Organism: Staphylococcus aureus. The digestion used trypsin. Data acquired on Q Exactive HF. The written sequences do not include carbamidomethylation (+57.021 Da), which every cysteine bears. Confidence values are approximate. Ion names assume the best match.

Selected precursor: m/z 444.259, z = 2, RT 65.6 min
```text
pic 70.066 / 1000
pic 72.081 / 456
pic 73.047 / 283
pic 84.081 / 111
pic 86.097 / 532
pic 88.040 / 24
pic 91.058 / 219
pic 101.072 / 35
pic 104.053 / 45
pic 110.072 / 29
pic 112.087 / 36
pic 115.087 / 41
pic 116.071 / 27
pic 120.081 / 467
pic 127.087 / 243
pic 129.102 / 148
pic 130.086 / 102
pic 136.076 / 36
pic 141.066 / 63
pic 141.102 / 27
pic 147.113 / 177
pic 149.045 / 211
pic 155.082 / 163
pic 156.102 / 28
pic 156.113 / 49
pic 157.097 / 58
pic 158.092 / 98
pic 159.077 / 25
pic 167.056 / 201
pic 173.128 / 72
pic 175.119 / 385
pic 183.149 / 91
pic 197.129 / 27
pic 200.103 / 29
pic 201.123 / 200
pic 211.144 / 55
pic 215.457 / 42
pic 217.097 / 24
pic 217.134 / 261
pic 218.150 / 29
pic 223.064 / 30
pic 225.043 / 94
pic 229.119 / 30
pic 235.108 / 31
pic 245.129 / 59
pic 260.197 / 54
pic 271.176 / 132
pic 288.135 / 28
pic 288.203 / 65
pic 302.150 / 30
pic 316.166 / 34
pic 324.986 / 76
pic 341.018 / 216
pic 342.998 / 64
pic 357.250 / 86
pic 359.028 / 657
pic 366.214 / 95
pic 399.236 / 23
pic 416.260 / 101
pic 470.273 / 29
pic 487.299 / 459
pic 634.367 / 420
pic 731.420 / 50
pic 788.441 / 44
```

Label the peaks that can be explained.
[(175.119, "y1 +R"), (288.203, "y2 +L"), (416.260, "y3 +Q"), (487.299, "y4 +A"), (634.367, "y5 +F"), (731.420, "y6 +P"), (366.214, "y6²⁺"), (788.441, "y7 +G"), (157.097, "b2 +VG"), (158.092, "y1-NH3"), (271.176, "y2-NH3"), (399.236, "y3-NH3"), (470.273, "y4-NH3"), (129.102, "a2"), (127.087, "int(GP-CO)"), (155.082, "int(GP)"), (200.103, "int(AQ)"), (217.134, "int(PF-CO)"), (245.129, "int(PF)"), (302.150, "int(GPF)"), (316.166, "int(PFA)"), (70.066, "P immonium"), (72.081, "V immonium"), (86.097, "L/I immonium"), (101.072, "Q immonium"), (112.087, "R-NH3 immonium"), (120.081, "F immonium")]

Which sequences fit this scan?
VGPFAQLR [99%]

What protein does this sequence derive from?
Bifunctional protein GlmU (glmU, Q99WA4), residues 325 to 332.